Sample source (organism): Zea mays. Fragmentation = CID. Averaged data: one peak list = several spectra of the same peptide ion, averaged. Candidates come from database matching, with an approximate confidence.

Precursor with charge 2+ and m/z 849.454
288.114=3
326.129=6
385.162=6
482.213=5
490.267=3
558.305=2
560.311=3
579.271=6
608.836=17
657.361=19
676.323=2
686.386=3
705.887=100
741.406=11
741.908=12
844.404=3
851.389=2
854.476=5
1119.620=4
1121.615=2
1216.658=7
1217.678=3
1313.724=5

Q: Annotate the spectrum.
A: 705.887 -> y14^2+; 657.361 -> y13^2+; 608.836 -> y12^2+; 741.908 -> y15^2+ 13C; 741.406 -> y15^2+; 1216.658 -> y12; 579.271 -> b6; 385.162 -> b4; 854.476 -> y8; 482.213 -> b5; 1313.724 -> y13; 1119.620 -> y11; 686.386 -> y6; 490.267 -> y4; 1217.678 -> y12 13C; 560.311 -> y11^2+; 844.404 -> b9; 288.114 -> b3; 676.323 -> b7

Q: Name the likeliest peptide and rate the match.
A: SEAPPPPPAPAPVPAFR
How sure: confident, 99%
Also possible: nothing close

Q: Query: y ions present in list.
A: y4, y6, y8, y11, y12, y13, y14 and y15.

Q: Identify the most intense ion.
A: The ion at m/z 705.887 is y14^2+, corresponding to the last 14 residues (PPPPPAPAPVPAFR), charge 2+.

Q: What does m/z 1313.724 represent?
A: m/z 1313.724 = y13; the last 13 residues (PPPPAPAPVPAFR), charge 1+.

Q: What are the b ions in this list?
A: b3, b4, b5, b6, b7 and b9.